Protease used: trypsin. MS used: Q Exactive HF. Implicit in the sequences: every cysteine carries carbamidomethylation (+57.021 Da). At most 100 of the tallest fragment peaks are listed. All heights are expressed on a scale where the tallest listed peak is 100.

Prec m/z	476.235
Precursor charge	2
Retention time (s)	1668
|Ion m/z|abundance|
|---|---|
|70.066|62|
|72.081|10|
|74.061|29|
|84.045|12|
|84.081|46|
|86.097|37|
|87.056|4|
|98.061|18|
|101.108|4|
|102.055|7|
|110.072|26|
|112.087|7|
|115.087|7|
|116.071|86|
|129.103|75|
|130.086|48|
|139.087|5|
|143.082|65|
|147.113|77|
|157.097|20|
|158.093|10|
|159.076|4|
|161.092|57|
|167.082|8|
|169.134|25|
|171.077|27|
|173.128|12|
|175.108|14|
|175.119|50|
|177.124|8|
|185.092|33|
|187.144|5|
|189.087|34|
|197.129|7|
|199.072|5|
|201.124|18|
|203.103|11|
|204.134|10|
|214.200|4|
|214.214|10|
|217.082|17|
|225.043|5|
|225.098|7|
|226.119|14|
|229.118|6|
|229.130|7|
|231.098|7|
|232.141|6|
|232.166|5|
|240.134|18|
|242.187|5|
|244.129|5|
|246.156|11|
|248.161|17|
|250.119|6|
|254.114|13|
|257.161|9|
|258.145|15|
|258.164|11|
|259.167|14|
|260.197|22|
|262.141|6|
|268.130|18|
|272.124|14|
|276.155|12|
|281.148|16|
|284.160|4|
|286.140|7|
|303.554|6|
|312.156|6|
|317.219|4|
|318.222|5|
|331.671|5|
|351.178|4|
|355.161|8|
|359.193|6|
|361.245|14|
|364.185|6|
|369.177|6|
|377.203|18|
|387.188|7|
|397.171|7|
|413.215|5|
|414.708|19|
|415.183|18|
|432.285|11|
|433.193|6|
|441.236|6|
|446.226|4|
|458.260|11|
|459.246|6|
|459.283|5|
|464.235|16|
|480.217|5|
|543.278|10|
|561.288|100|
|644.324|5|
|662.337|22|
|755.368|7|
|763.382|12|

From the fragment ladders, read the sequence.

The neutral mass calculated from the precursor m/z 476.235 and charge 2+ is 950.455 Da.

y ladder (C-terminus first), start = water + proton (19.018):
y1 147.113: +128.095 = K
y2 276.155: +129.042 = E
y3 377.203: +101.048 = T
y4 464.235: +87.032 = S
y5 561.288: +97.053 = P
y6 662.337: +101.049 = T
y7 763.382: +101.045 = T
From the final y ion to the whole peptide (MH+): 188.08 = a gap consistent with G + M, or S + T

What the steps support is [188.08 Da]TTPSTEK; they leave the rest open.

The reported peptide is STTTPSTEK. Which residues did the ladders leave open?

Gap 188.08 -> ST (188.080)
Peptide mass: 950.456 Da (calculated).

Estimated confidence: 0.99
Peak identities: immonium P 70.07, immonium T 74.06, immonium E-H2O 84.05, immonium K-NH3 84.08, immonium K 101.11, immonium E 102.06, y1-H2O 129.10, y1-NH3 130.09, y1 147.11, a2 161.09, b2-H2O 171.08, b2 189.09, y2-H2O 258.15, a3 262.14, int. TPS-H2O 268.13, b3-H2O 272.12, y2 276.16, y5 2+ 281.15, int. TPS 286.14, y6 2+ 331.67, y3-H2O 359.19, y3 377.20, int. TTPS 387.19, int. PSTE 415.18, y4-H2O 446.23, y4 464.24, y5-H2O 543.28, y5 561.29, y6-H2O 644.32, y6 662.34, y7 763.38